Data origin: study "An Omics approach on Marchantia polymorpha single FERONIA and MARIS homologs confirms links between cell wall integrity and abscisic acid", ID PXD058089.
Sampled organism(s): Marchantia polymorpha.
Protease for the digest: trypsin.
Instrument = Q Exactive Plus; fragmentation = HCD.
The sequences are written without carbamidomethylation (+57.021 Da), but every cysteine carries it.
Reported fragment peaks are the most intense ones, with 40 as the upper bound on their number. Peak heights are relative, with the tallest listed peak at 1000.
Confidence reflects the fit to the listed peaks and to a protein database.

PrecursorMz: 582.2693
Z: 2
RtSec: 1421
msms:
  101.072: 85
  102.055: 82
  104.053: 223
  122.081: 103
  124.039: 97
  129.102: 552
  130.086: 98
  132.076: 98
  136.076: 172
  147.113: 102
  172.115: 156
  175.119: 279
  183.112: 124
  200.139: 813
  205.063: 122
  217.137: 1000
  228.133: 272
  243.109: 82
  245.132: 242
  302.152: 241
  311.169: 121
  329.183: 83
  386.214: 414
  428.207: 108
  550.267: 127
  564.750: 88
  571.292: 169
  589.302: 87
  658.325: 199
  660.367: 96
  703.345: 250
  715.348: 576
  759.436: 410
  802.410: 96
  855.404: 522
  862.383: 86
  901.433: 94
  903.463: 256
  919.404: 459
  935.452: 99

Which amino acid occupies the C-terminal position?
It is arginine (R).

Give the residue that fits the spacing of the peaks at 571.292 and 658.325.
The gap amounts to 87.033; the matching residue is serine (S) at residue mass 87.032.

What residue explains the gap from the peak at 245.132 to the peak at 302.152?
The two peaks differ by 57.020; this matches glycine (G), residue mass 57.021.

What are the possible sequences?
MLGM(ox)GSGQPNR (firm)

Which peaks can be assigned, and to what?
175.12 y1 +R; 386.21 y3 +PN; 571.29 y5 +GQ; 658.33 y6 +S; 715.35 y7 +G; 862.38 y8 +M(ox); 919.40 y9 +G; 245.13 b2 +ML; 302.15 b3 +G; 855.40 y9-CH4SO; 217.14 a2; 550.27 precursor-CH4SO 2+; 205.06 internal GM(ox); 101.07 immonium Q; 104.05 immonium M